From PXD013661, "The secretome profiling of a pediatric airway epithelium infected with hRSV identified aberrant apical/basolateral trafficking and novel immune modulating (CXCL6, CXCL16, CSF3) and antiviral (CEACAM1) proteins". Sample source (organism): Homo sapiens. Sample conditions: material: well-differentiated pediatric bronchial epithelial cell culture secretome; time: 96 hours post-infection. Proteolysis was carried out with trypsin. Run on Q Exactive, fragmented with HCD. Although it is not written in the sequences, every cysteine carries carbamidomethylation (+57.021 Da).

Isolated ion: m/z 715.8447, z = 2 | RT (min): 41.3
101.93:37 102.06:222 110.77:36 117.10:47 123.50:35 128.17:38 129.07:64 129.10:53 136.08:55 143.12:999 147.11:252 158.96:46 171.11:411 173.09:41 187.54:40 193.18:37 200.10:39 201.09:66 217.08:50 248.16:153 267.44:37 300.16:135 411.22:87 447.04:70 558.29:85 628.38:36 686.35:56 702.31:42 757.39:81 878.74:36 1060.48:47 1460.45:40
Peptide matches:
1) GIEASSEAQFYTK - confident, 99%
Chemical formula: C63H95N15O23
Share of listed intensity explained: 81%
Source protein: BPI fold-containing family B member 1 (BPIFB1, Q8TDL5)
Protein's organism: Homo sapiens
Neutral mass: 1429.675 Da
Residues whose order the peaks leave open: G1-I2, S5-E7
Ions assigned: 102.06 -> Imm-E, 129.10 -> y1-18, 136.08 -> Imm-Y, 143.12 -> a2, 147.11 -> y1, 171.11 -> b2, 173.09 -> int. EA-28, 200.10 -> int. AQ, 201.09 -> int. EA, 217.08 -> int. SE, 248.16 -> y2, 300.16 -> b3, 411.22 -> y3, 558.29 -> y4, 686.35 -> y5, 757.39 -> y6, 1060.48 -> y9